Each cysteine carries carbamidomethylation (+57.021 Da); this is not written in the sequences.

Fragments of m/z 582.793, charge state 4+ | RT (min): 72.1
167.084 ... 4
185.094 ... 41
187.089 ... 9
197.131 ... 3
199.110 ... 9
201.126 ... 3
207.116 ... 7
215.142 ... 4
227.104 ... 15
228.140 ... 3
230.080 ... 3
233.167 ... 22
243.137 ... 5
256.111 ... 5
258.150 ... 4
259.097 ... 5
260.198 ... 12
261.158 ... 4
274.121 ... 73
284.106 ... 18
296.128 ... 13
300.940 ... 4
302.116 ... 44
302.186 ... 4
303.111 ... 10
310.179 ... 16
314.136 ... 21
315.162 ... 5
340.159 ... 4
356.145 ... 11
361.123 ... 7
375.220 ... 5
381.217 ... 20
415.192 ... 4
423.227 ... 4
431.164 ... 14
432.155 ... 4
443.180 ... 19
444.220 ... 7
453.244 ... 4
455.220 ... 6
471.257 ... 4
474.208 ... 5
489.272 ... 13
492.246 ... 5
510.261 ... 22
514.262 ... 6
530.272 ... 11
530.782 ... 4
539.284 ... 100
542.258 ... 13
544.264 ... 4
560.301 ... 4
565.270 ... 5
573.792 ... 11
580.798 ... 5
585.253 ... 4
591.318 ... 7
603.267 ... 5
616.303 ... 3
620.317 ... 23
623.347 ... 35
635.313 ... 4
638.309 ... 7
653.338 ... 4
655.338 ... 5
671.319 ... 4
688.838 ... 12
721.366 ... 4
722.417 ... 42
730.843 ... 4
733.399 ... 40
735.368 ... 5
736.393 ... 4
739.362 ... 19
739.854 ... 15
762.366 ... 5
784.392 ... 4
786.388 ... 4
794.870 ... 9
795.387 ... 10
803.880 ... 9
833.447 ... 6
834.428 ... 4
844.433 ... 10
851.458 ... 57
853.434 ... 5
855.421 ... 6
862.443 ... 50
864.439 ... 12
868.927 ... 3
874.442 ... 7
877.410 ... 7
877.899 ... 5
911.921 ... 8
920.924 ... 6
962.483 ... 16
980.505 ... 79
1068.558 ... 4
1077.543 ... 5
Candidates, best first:
* FIGGLSFETTDDSLREHFEK [0.90]
PTMs: none | Molecular formula: C104H154N26O35 | Calculated mass: 2327.1070 Da | Matched intensity: 11% | Bond coverage: 9 of 19 | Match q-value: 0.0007 | Protein match: Heterogeneous nuclear ribonucleoprotein A3 (HNRNPA3, P51991) | Species: Homo sapiens | Precursor neutral mass: 2327.143 Da | Specificity: one end was not made by the enzyme | Order taken from the database: F1-I2, G3-L5, D12-H17, F18-K20
Peak assignments:
- a2, 233.167
- y2-H2O, 258.150
- b2, 261.158
- y3, 423.227
- y7-NH3++, 471.257
- y8-H2O++, 514.262
- y9++, 580.798
- y10++, 638.309
- y5-H2O, 671.319
- y11++, 688.838
- y12-NH3++, 730.843
- y12++, 739.362
- y13-H2O++, 794.870
- y13++, 803.880
- y14++, 877.410
- y15-H2O++, 911.921
- y15++, 920.924

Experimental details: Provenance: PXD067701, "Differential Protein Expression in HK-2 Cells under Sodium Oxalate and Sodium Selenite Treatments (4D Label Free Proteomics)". Derived from Homo sapiens. The sample: strain: HK-2; material: cells. Cleavage enzyme: trypsin. The fragmentation method was HCD, and the measurements were made on Q Exactive.